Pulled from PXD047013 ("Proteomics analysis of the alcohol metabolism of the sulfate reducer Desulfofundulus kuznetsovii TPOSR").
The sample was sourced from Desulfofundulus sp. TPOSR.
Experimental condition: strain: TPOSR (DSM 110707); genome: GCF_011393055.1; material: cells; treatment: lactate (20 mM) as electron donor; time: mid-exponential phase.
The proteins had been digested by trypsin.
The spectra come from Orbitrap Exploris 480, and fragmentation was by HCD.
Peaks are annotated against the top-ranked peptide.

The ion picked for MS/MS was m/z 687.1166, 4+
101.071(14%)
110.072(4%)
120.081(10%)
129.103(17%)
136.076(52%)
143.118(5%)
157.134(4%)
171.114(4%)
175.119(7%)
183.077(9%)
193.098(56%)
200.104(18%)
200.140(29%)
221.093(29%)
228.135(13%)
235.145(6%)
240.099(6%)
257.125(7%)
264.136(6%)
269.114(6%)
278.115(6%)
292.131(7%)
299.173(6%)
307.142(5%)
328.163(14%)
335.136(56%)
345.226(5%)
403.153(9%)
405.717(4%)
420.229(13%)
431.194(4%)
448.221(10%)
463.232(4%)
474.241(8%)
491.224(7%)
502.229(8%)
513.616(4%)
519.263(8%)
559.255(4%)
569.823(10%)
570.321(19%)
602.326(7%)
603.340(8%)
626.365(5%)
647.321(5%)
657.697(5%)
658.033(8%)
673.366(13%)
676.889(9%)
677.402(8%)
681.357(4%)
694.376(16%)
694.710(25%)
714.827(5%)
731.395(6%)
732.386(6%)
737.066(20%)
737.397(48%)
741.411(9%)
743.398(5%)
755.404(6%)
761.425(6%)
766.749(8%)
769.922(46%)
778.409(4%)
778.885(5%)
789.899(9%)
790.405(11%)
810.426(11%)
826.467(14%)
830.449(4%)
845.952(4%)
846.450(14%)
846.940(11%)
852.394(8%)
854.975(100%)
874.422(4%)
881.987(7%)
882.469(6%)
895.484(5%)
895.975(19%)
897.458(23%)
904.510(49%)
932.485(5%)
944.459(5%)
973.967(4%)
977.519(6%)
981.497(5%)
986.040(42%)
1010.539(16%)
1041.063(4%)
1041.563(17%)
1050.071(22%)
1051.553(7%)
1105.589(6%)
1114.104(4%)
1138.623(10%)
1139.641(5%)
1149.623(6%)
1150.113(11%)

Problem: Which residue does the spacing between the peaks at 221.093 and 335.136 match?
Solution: Difference 114.043, in line with asparagine (N) (residue mass 114.043).

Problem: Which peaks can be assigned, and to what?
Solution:
ion	m/z
y1+	175.119
y3+	345.226
y5+	602.326
y6+	673.366
y7+	810.426
y7++	405.717
y8+	897.458
y9+	1010.539
y10++	569.823
y11++	626.365
y12++	676.889
y13++	741.411
y14++	769.922
y14+++	513.616
y15++	826.467
y16++	854.975
y16+++	570.321
y17++	904.510
y17+++	603.340
y18++	986.040
y18+++	657.697
y19++	1050.071
y20++	1114.104
y21++	1149.623
y21+++	766.749
b2+	221.093
b3+	335.136
b4+	448.221
b5+	519.263
b6+	647.321
y19-H2O++	1041.063
y19-NH3++	1041.563
y20-NH3++	1105.589
b4-NH3+	431.194
b5-NH3+	502.229
a2+	193.098
a3+	307.142
a4+	420.229
int GL-CO	143.118
int GL	171.114
int AQ	200.104
int NI-CO	200.140
int NI	228.135
int QQ	257.125
int QY-CO	264.136
int YN	278.115
int QY	292.131
int NIA	299.173
int AQQ	328.163
int AQQY	491.224
imm. Q	101.071
imm. H	110.072
imm. Y	136.076
y18+++ iso1	658.033

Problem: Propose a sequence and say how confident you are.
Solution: GYNIAQQYVGLGETIKLSHAQEVAR [0.99]

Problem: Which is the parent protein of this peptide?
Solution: ATP synthase gamma chain (atpG, A0A1M6HNZ6, Desulfofundulus thermosubterraneus), residues 127 to 151.

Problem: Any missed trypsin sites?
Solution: Total missed: 1 (after K16).

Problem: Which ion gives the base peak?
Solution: The peak at m/z 854.975 is assigned to y16++, which represents the last 16 residues (GLGETIKLSHAQEVAR), charge 2+.